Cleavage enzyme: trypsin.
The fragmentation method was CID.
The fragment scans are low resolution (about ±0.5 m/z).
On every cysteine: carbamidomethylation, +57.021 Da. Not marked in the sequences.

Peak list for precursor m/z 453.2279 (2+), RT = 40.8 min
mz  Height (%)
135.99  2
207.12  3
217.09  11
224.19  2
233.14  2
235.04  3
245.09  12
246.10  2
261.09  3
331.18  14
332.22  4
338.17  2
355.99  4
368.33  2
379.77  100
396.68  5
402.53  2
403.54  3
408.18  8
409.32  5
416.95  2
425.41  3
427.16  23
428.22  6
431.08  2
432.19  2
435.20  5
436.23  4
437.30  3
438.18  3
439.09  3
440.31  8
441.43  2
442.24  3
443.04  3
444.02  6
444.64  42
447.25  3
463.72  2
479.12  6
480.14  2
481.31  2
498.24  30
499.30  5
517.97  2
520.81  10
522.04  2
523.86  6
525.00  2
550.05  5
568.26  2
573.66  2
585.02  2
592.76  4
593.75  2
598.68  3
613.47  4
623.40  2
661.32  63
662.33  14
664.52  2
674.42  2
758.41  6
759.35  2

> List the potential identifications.
FPYAANGR[Label:13C(6)15N(4)]
Match probability: 0.99
Also possible: none close

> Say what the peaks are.
427.16 y4; 498.24 y5; 661.32 y6; 331.18 y6^2+; 758.41 y7; 379.77 y7^2+; 245.09 b2; 408.18 b3; 479.12 b4; 217.09 a2; 135.99 immonium Y; 428.22 y4 M+1; 480.14 b4 M+1; 499.30 y5 M+1; 662.33 y6 M+1; 759.35 y7 M+1